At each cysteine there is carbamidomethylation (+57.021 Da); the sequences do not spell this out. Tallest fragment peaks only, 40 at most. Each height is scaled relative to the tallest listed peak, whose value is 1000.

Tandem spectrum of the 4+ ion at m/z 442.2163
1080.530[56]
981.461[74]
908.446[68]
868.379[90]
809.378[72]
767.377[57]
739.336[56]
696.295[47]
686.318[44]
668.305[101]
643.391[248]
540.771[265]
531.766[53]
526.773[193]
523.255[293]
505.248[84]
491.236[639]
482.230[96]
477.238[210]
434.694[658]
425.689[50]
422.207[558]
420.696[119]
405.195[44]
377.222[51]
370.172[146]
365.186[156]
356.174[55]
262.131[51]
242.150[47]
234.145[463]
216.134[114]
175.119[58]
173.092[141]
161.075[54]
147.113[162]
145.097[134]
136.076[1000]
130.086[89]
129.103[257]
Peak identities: y1-H2O 129.103 | y1-NH3 130.086 | imm. Y 136.076 | a2 145.097 | y1 147.113 | b2 173.092 | y2-H2O 216.134 | y2 234.145 | y5(2+) 262.131 | y3 365.186 | b7(2+) 370.172 | y4 422.207 | b8-H2O(2+) 425.689 | b8(2+) 434.694 | b9-H2O(2+) 482.230 | b9(2+) 491.236 | y5-H2O 505.248 | y5 523.255 | b10-H2O(2+) 531.766 | b10(2+) 540.771 | y6-H2O 668.305 | y6 686.318 | b7 739.336 | y7-H2O 767.377 | b8 868.379 | b9 981.461 | b10 1080.530
Candidate peptides:
1. ATDKEGHELVYTGMSK (confidence 99%)
Modified residues: none; Calculated monoisotopic mass: 1764.8352 Da; Matched intensity: 82%; Source protein: Leucine--tRNA ligase (leuS, Q7N755); Species: Photorhabdus laumondii; Observed mass: 1764.836 Da

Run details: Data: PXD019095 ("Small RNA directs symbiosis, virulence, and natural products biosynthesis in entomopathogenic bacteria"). This sample is of Photorhabdus laumondii origin. Protease used: trypsin. The data come from Q Exactive.